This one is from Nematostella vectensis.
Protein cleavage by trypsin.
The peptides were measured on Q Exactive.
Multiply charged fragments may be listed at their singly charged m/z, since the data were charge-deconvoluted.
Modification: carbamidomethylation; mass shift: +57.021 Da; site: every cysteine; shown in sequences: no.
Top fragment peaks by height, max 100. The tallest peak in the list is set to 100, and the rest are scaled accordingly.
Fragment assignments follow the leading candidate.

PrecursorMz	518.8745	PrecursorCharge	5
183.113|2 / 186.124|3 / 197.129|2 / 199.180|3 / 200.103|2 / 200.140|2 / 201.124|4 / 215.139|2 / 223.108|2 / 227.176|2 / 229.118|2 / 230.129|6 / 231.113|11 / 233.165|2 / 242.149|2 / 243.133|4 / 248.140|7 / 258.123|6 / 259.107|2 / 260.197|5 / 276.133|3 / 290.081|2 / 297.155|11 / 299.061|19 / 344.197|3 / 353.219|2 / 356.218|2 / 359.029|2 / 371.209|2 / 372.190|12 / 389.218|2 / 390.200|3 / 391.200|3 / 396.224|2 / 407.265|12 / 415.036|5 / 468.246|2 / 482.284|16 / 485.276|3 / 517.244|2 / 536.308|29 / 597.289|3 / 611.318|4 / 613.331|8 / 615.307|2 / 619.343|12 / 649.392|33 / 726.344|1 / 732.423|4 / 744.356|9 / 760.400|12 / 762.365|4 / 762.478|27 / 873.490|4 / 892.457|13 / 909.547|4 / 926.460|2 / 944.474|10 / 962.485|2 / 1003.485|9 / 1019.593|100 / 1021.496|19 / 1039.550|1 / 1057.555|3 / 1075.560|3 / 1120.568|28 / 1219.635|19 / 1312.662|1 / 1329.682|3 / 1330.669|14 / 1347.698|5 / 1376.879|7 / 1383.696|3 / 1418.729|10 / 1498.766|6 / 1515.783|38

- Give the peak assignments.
  482.284	y(4)
619.343	y(5)
732.423	y(6)
892.457	y(7)
1021.496	y(8)
1120.568	y(9)
1219.635	y(10)
1347.698	y(11)
1418.729	y(12)
1515.783	y(13)
243.133	b(2)
762.365	b(6)
962.485	b(8)
1075.560	b(9)
1003.485	y(8)-H2O
1329.682	y(11)-H2O
1330.669	y(11)-NH3
1498.766	y(13)-NH3
353.219	b(3)-H2O
468.246	b(4)-H2O
597.289	b(5)-H2O
744.356	b(6)-H2O
944.474	b(8)-H2O
1057.555	b(9)-H2O
613.331	b(11)-H2O²⁺
215.139	a(2)
297.155	PAQ internal
372.190	EFL-H2O internal
390.200	EFL internal
396.224	PAQV internal

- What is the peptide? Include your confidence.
  * ELKDEFLSLPAQVVECLHHGIR	very strong

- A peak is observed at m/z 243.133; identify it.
  m/z 243.133, ion b(2), the first 2 residues (EL), charge 1+.

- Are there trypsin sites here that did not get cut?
  1 (after K3).